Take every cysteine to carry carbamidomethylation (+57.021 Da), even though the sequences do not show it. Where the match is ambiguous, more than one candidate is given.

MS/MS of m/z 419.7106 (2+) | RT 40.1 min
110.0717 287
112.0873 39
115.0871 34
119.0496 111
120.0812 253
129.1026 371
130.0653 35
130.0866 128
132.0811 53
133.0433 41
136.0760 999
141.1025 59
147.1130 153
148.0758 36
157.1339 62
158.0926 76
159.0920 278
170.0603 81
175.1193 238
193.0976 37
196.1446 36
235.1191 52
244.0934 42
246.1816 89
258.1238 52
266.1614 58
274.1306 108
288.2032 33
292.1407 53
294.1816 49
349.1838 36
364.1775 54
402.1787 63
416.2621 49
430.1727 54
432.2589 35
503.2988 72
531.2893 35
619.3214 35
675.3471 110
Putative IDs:
#1 YGDAWVK (confidence 0.99)
Molecular formula: C40H55N9O11; Monoisotopic mass: 837.4021 Da; Intensity explained: 54%; From protein: Acetyl-coenzyme A synthetase 2-like, mitochondrial (Acss1, Q99NB1); Residues: 390-396; Taxon: Mus musculus
Annotated peaks: y1-H2O = 129.1026 | y1-NH3 = 130.0866 | imm(Y) = 136.0760 | y1 = 147.1130 | imm(W) = 159.0920 | a2 = 193.0976 | internal GDA = 244.0934 | y2 = 246.1816 | internal AW = 258.1238 | internal GDAW = 430.1727 | y3 = 432.2589 | y4 = 503.2988 | y6 = 675.3471

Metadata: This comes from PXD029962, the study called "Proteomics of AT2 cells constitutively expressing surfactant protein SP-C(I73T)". Organism(s): Mus musculus. Sample details: strain: C57BL/6J; material: isolated lung alveolar type 2 cells; genotype: Sftpc I73T knock-in (I73T/CreERT). Proteins were digested with trypsin. How were the spectra acquired? On Q Exactive HF, using HCD.